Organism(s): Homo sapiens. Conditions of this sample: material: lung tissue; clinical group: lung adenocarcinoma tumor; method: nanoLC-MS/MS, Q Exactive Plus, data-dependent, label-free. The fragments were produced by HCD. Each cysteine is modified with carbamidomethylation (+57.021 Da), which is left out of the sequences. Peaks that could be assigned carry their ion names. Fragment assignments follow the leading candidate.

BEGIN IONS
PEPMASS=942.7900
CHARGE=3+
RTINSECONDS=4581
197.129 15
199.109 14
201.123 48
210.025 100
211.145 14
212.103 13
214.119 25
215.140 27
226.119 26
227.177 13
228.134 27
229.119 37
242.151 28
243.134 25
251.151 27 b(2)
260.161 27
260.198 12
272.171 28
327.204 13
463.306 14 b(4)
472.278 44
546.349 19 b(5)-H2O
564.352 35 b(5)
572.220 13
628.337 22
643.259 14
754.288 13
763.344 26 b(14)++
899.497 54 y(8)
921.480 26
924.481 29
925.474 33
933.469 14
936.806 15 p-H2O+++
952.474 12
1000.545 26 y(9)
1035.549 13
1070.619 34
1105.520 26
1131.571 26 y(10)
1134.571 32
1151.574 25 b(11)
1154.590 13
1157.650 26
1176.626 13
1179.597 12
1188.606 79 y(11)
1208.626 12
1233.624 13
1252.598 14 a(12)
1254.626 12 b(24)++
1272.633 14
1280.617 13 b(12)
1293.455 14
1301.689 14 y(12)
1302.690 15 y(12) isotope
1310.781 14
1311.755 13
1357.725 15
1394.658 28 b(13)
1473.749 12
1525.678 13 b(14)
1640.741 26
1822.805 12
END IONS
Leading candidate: HLIVTPSGCGEQ[+0.9840]NMIGMTPTVIAVHY
Est. probability: 65%
Runners-up: HLIVTPSGCGEQN[+0.9840]MIGMTPTVIAVHY, probability 20%
From protein: Complement C3 (C3, P01024) | Protein positions: 1002-1027 | Precursor neutral mass: 2825.348 Da